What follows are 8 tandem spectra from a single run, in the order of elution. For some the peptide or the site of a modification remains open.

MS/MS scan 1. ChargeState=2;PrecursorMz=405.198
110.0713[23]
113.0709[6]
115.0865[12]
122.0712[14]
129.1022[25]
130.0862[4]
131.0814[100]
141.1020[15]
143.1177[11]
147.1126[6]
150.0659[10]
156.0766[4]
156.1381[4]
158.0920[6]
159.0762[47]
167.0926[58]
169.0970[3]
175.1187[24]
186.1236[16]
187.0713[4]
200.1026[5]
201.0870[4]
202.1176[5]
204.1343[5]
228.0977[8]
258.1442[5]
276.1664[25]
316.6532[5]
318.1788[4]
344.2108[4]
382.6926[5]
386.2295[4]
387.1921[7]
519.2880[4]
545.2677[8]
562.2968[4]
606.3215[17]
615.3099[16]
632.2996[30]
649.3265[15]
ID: [Carbamidomethyl]-HPAENGK 60%; or H[Carbamidomethyl]PAENGK 15%
Peak assignments (first sequence):
110.0713[23] [imm H]
113.0709[6] [none]
115.0865[12] [none]
122.0712[14] [none]
129.1022[25] [y1-H2O]
130.0862[4] [y1-NH3]
131.0814[100] [none]
141.1020[15] [none]
143.1177[11] [none]
147.1126[6] [y1]
150.0659[10] [none]
156.0766[4] [none]
156.1381[4] [none]
158.0920[6] [none]
159.0762[47] [none]
167.0926[58] [a1]
169.0970[3] [none]
175.1187[24] [none]
186.1236[16] [y2-H2O]
187.0713[4] [none]
200.1026[5] [none]
201.0870[4] [none]
202.1176[5] [none]
204.1343[5] [y2]
228.0977[8] [none]
258.1442[5] [none]
276.1664[25] [none]
316.6532[5] [none]
318.1788[4] [y3]
344.2108[4] [none]
382.6926[5] [none]
386.2295[4] [none]
387.1921[7] [none]
519.2880[4] [none]
545.2677[8] [none]
562.2968[4] [none]
606.3215[17] [none]
615.3099[16] [y6]
632.2996[30] [none]
649.3265[15] [none]

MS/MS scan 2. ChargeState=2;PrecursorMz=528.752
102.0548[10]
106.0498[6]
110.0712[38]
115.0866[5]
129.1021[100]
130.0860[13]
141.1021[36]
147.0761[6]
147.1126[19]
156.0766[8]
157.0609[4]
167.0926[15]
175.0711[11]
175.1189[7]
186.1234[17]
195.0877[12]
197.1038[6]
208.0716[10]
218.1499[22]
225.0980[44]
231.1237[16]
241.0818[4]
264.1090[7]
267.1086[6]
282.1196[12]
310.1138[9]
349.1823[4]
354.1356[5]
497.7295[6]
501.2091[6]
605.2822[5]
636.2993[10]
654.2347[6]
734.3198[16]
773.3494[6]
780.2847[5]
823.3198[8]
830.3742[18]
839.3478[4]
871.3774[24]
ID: [Carbamidomethyl]-KHEEEEAK 85%
Peak assignments:
102.0548[10] [imm E]
106.0498[6] [none]
110.0712[38] [imm H]
115.0866[5] [none]
129.1021[100] [y1-H2O]
130.0860[13] [y1-NH3]
141.1021[36] [none]
147.0761[6] [none]
147.1126[19] [y1]
156.0766[8] [none]
157.0609[4] [none]
167.0926[15] [none]
175.0711[11] [none]
175.1189[7] [none]
186.1234[17] [b1]
195.0877[12] [none]
197.1038[6] [none]
208.0716[10] [none]
218.1499[22] [y2]
225.0980[44] [none]
231.1237[16] [none]
241.0818[4] [none]
264.1090[7] [none]
267.1086[6] [none]
282.1196[12] [none]
310.1138[9] [none]
349.1823[4] [none]
354.1356[5] [none]
497.7295[6] [none]
501.2091[6] [none]
605.2822[5] [y5]
636.2993[10] [none]
654.2347[6] [none]
734.3198[16] [y6]
773.3494[6] [none]
780.2847[5] [none]
823.3198[8] [none]
830.3742[18] [none]
839.3478[4] [b6]
871.3774[24] [y7]

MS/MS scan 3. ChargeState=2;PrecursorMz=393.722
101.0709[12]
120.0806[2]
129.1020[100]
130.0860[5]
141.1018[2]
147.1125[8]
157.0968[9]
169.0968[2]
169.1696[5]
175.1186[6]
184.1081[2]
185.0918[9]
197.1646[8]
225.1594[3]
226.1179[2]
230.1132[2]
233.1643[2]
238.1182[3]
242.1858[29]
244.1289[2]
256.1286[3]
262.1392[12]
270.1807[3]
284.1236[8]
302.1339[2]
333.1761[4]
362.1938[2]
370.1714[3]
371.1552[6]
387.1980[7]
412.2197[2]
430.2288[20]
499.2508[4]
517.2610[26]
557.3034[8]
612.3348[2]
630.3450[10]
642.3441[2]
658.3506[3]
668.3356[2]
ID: [Carbamidomethyl]-VLSPADK 90%
Peak assignments:
101.0709[12] [none]
120.0806[2] [none]
129.1020[100] [a1]
130.0860[5] [y1-NH3]
141.1018[2] [int. PA-CO]
147.1125[8] [y1]
157.0968[9] [b1]
169.0968[2] [int. PA]
169.1696[5] [none]
175.1186[6] [none]
184.1081[2] [none]
185.0918[9] [int. SP]
197.1646[8] [none]
225.1594[3] [none]
226.1179[2] [none]
230.1132[2] [none]
233.1643[2] [none]
238.1182[3] [int. SPA-H2O]
242.1858[29] [a2]
244.1289[2] [y2-H2O]
256.1286[3] [int. SPA]
262.1392[12] [y2]
270.1807[3] [b2]
284.1236[8] [int. PAD]
302.1339[2] [none]
333.1761[4] [y3]
362.1938[2] [none]
370.1714[3] [none]
371.1552[6] [int. SPAD]
387.1980[7] [none]
412.2197[2] [y4-H2O]
430.2288[20] [y4]
499.2508[4] [y5-H2O]
517.2610[26] [y5]
557.3034[8] [none]
612.3348[2] [y6-H2O]
630.3450[10] [y6]
642.3441[2] [none]
658.3506[3] [none]
668.3356[2] [none]

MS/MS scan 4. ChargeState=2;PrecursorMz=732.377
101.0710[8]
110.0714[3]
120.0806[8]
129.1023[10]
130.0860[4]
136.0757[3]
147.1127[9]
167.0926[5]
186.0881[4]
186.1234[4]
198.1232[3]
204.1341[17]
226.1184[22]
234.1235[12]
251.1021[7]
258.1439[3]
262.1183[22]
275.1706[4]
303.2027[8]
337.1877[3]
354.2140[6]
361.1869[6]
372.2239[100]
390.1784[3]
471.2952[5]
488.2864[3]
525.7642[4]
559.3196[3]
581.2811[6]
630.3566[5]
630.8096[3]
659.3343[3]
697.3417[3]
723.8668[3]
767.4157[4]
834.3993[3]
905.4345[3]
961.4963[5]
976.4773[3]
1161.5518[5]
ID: [Carbamidomethyl]-FGQGIHHAAGQVGK 50%; or FGQGIH[Carbamidomethyl]HAAGQVGK 20%
Peak assignments (first sequence):
101.0710[8] [imm Q]
110.0714[3] [imm H]
120.0806[8] [imm F]
129.1023[10] [y1-H2O]
130.0860[4] [y1-NH3]
136.0757[3] [none]
147.1127[9] [y1]
167.0926[5] [none]
186.0881[4] [none]
186.1234[4] [y2-H2O]
198.1232[3] [none]
204.1341[17] [y2]
226.1184[22] [none]
234.1235[12] [a2]
251.1021[7] [none]
258.1439[3] [none]
262.1183[22] [b2]
275.1706[4] [none]
303.2027[8] [y3]
337.1877[3] [none]
354.2140[6] [none]
361.1869[6] [none]
372.2239[100] [none]
390.1784[3] [b3]
471.2952[5] [none]
488.2864[3] [y5]
525.7642[4] [none]
559.3196[3] [y6]
581.2811[6] [b11^2+]
630.3566[5] [y7]
630.8096[3] [b12^2+]
659.3343[3] [none]
697.3417[3] [b6]
723.8668[3] [prec-NH3^2+]
767.4157[4] [y8]
834.3993[3] [b7]
905.4345[3] [b8]
961.4963[5] [none]
976.4773[3] [b9]
1161.5518[5] [b11]

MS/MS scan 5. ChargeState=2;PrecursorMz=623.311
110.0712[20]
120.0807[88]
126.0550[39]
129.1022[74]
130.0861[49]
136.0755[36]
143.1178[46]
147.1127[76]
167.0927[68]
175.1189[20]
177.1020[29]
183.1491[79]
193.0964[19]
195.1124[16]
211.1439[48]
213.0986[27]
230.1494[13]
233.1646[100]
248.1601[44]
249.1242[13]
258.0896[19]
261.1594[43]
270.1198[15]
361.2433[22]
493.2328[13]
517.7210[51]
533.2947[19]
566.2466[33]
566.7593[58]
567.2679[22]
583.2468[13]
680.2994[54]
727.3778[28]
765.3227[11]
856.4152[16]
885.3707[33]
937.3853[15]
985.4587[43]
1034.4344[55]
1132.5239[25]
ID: IFEEH[Carbamidomethyl]GDLTK 75%
Peak assignments:
110.0712[20] [imm H]
120.0807[88] [imm F]
126.0550[39] [none]
129.1022[74] [y1-H2O]
130.0861[49] [y1-NH3]
136.0755[36] [none]
143.1178[46] [none]
147.1127[76] [y1]
167.0927[68] [none]
175.1189[20] [none]
177.1020[29] [none]
183.1491[79] [none]
193.0964[19] [none]
195.1124[16] [none]
211.1439[48] [none]
213.0986[27] [none]
230.1494[13] [y2-H2O]
233.1646[100] [a2]
248.1601[44] [y2]
249.1242[13] [none]
258.0896[19] [none]
261.1594[43] [b2]
270.1198[15] [none]
361.2433[22] [y3]
493.2328[13] [y8^2+]
517.7210[51] [none]
533.2947[19] [y5]
566.2466[33] [none]
566.7593[58] [none]
567.2679[22] [none]
583.2468[13] [none]
680.2994[54] [none]
727.3778[28] [y6]
765.3227[11] [none]
856.4152[16] [y7]
885.3707[33] [b7]
937.3853[15] [none]
985.4587[43] [y8]
1034.4344[55] [none]
1132.5239[25] [y9]

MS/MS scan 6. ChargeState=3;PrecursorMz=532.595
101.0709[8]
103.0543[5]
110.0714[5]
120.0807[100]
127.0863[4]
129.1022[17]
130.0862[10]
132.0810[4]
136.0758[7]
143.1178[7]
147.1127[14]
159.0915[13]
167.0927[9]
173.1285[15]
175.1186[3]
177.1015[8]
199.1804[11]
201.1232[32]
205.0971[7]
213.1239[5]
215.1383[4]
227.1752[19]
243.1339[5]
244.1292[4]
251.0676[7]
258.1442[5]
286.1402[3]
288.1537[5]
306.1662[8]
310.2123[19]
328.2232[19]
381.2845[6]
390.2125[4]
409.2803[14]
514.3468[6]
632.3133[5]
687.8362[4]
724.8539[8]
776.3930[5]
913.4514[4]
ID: FGQGVH[Carbamidomethyl]HGLSEGWK 70%
Peak assignments:
101.0709[8] [imm Q]
103.0543[5] [none]
110.0714[5] [imm H]
120.0807[100] [imm F]
127.0863[4] [none]
129.1022[17] [y1-H2O]
130.0862[10] [y1-NH3]
132.0810[4] [none]
136.0758[7] [none]
143.1178[7] [none]
147.1127[14] [y1]
159.0915[13] [imm W]
167.0927[9] [none]
173.1285[15] [int. LS-CO]
175.1186[3] [none]
177.1015[8] [a2]
199.1804[11] [none]
201.1232[32] [int. LS]
205.0971[7] [b2]
213.1239[5] [none]
215.1383[4] [none]
227.1752[19] [none]
243.1339[5] [none]
244.1292[4] [none]
251.0676[7] [none]
258.1442[5] [int. GLS]
286.1402[3] [none]
288.1537[5] [none]
306.1662[8] [none]
310.2123[19] [none]
328.2232[19] [none]
381.2845[6] [none]
390.2125[4] [y3]
409.2803[14] [none]
514.3468[6] [none]
632.3133[5] [y11^2+]
687.8362[4] [y12-NH3^2+]
724.8539[8] [y13^2+]
776.3930[5] [y7]
913.4514[4] [y8]

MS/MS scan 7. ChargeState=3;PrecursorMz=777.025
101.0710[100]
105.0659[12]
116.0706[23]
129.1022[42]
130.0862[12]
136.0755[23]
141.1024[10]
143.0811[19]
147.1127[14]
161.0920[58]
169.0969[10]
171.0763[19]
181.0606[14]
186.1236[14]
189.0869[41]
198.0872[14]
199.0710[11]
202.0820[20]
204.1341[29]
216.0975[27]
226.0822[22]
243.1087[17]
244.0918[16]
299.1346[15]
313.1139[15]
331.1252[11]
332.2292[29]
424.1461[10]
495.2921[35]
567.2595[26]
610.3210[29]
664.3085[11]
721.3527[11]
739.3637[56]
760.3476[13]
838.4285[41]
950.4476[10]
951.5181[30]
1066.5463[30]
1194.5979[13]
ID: TSQNSELNNM[Oxidation]QDLVEDYK[Carbamidomethyl]K 70%
Peak assignments:
101.0710[100] [imm Q]
105.0659[12] [none]
116.0706[23] [none]
129.1022[42] [y1-H2O]
130.0862[12] [y1-NH3]
136.0755[23] [imm Y]
141.1024[10] [none]
143.0811[19] [none]
147.1127[14] [y1]
161.0920[58] [a2]
169.0969[10] [none]
171.0763[19] [b2-H2O]
181.0606[14] [none]
186.1236[14] [none]
189.0869[41] [b2]
198.0872[14] [int. SQ-H2O]
199.0710[11] [none]
202.0820[20] [int. NS]
204.1341[29] [none]
216.0975[27] [int. SQ]
226.0822[22] [none]
243.1087[17] [int. QN]
244.0918[16] [int. QD]
299.1346[15] [b3-H2O]
313.1139[15] [int. NSE-H2O]
331.1252[11] [int. NSE]
332.2292[29] [y2]
424.1461[10] [none]
495.2921[35] [y3]
567.2595[26] [none]
610.3210[29] [y4]
664.3085[11] [none]
721.3527[11] [y5-H2O]
739.3637[56] [y5]
760.3476[13] [b7]
838.4285[41] [y6]
950.4476[10] [none]
951.5181[30] [y7]
1066.5463[30] [y8]
1194.5979[13] [y9]

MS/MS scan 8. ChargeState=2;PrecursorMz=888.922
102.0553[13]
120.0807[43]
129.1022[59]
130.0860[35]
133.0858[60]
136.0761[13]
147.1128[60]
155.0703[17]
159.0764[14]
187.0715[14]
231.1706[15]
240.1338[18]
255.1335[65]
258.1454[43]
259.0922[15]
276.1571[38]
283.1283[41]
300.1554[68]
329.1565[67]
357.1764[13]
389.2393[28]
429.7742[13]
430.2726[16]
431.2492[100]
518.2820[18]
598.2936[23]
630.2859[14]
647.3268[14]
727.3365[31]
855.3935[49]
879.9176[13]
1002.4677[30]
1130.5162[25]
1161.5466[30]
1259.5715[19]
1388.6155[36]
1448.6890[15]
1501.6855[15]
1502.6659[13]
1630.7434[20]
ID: [Carbamidomethyl]-RDPTAEQFQEELEK 60%; or RD[Carbamidomethyl]PTAEQFQEELEK 5%
Peak assignments (first sequence):
102.0553[13] [imm E]
120.0807[43] [imm F]
129.1022[59] [y1-H2O]
130.0860[35] [y1-NH3]
133.0858[60] [none]
136.0761[13] [none]
147.1128[60] [y1]
155.0703[17] [none]
159.0764[14] [none]
187.0715[14] [none]
231.1706[15] [none]
240.1338[18] [none]
255.1335[65] [none]
258.1454[43] [y2-H2O]
259.0922[15] [int. EE]
276.1571[38] [y2]
283.1283[41] [none]
300.1554[68] [none]
329.1565[67] [b2]
357.1764[13] [none]
389.2393[28] [y3]
429.7742[13] [none]
430.2726[16] [none]
431.2492[100] [none]
518.2820[18] [y4]
598.2936[23] [b5]
630.2859[14] [b10^2+]
647.3268[14] [y5]
727.3365[31] [b6]
855.3935[49] [b7]
879.9176[13] [prec-H2O^2+]
1002.4677[30] [b8]
1130.5162[25] [b9]
1161.5466[30] [y9-H2O]
1259.5715[19] [b10]
1388.6155[36] [b11]
1448.6890[15] [y12]
1501.6855[15] [b12]
1502.6659[13] [none]
1630.7434[20] [b13]

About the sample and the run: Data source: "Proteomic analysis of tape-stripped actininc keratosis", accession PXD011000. The analysed material came from Homo sapiens. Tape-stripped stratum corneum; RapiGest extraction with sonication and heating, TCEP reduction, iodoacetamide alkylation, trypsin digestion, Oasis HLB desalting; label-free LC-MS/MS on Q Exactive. Conditions of this sample: material: skin stratum corneum (tape strip); clinical group: normal skin. Cleavage enzyme: trypsin. Acquisition: HCD on Q Exactive.